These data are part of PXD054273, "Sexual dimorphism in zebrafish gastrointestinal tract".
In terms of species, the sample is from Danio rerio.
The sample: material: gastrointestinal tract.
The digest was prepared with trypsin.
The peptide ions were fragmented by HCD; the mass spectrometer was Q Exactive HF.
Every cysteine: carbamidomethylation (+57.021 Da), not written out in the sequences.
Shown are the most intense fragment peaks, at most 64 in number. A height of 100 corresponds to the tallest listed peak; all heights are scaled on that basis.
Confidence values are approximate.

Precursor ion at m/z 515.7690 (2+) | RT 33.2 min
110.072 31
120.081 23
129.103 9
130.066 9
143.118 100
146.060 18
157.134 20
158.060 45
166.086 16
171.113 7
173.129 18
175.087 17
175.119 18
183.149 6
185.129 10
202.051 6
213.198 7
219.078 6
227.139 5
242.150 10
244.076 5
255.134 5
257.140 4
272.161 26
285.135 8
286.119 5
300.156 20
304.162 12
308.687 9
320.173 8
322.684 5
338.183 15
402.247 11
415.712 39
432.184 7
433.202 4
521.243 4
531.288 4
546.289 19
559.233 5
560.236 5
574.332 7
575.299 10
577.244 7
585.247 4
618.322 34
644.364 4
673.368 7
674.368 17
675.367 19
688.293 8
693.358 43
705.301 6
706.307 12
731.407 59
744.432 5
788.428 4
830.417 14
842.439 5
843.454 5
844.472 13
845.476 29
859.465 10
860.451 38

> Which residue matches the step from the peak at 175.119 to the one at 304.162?
Peak-to-peak difference 129.043; matches glutamate (E), residue mass 129.043.

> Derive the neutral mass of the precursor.
Take the m/z, subtract 1.00728, multiply what remains by 2, and you get 1029.523 Da.

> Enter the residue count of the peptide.
8 residues long.

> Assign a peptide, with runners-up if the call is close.
1. SLHFLEER (prob. 99%)

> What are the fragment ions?
imm(H) at 110.072, imm(F) at 120.081, a2 at 173.129, y1 at 175.119, y2 at 304.162, b3-H2O at 320.173, b3 at 338.183, y6++ at 415.712, y3 at 433.202, y4 at 546.289, y5 at 693.358, y6 at 830.417

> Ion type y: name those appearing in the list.
y1, y2, y3, y4, y5 and y6.

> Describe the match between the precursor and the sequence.
The theoretical value, m/z 515.7694, yields a relative error of -0.9 ppm.

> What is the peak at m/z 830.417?
m/z: 830.417 | Ion: y6 | Description: the last 6 residues (HFLEER), charge 1+